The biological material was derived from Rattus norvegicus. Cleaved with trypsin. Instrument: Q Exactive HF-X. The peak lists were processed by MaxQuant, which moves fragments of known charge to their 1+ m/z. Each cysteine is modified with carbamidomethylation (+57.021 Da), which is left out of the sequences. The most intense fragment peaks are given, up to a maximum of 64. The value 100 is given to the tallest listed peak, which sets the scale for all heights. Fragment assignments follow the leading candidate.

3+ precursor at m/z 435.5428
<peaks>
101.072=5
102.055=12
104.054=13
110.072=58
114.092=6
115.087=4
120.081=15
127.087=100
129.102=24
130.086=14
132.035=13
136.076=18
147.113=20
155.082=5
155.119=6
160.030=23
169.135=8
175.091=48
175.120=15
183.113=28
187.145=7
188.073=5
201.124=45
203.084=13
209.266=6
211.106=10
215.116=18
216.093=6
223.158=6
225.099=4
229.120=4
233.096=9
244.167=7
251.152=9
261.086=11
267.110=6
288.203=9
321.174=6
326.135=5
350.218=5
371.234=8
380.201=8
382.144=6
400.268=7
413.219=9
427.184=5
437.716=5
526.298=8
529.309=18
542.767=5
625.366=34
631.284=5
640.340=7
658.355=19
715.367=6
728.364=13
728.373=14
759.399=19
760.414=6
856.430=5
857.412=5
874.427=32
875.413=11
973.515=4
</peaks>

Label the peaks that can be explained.
147.113: y1 +K | 244.167: y2 +P | 400.268: y3 +R | 529.309: y4 +E | 658.355: y5 +E | 759.399: y6 +T | 380.201: y6++ | 874.427: y7 +D | 437.716: y7++ | 203.084: b2 +AM | 129.102: y1-H2O | 130.086: y1-NH3 | 640.340: y5-H2O | 856.430: y7-H2O | 857.412: y7-NH3 | 542.767: y9-H2O++ | 175.091: a2 | 102.055: Imm-E | 104.054: Imm-M

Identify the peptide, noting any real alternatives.
AMEVDTEERPK (prob. 99%)

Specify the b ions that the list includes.
b2.

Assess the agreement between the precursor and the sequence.
From the calculated m/z, 435.5432, an error of -1.0 ppm follows.

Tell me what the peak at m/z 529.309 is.
The identity of the m/z 529.309 peak is y4: the last 4 residues (ERPK), charge 1+.

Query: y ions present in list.
y1, y2, y3, y4, y5, y6 and y7.